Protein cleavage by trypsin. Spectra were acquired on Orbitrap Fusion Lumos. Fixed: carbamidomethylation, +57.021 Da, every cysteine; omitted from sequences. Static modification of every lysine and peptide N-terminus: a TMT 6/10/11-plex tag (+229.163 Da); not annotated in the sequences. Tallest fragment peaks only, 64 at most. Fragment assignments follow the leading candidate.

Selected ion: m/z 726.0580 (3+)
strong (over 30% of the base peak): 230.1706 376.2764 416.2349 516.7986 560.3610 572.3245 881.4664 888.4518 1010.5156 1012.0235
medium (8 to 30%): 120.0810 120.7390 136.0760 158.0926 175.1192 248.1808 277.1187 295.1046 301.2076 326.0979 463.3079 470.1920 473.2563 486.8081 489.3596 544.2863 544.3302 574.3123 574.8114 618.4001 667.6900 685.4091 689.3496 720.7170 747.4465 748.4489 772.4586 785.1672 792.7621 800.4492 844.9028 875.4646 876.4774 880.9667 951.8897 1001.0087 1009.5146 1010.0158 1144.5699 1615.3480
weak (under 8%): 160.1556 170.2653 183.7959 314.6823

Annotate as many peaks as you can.
* 230.1706 = tag ion
* 301.2076 = b1
* 376.2764 = y1
* 416.2349 = b2
* 473.2563 = b3
* 489.3596 = y2
* 516.7986 = y6^2+
* 544.3302 = a4
* 572.3245 = b4
* 574.3123 = y7^2+
* 574.8114 = y7^2+ 13C
* 618.4001 = y3
* 685.4091 = b5
* 747.4465 = y4
* 880.9667 = y13^2+
* 881.4664 = y13^2+ 13C
* 1144.5699 = b9

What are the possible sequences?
{"AN(deam)GVLNTEDREEEIK": "very high, 99%"}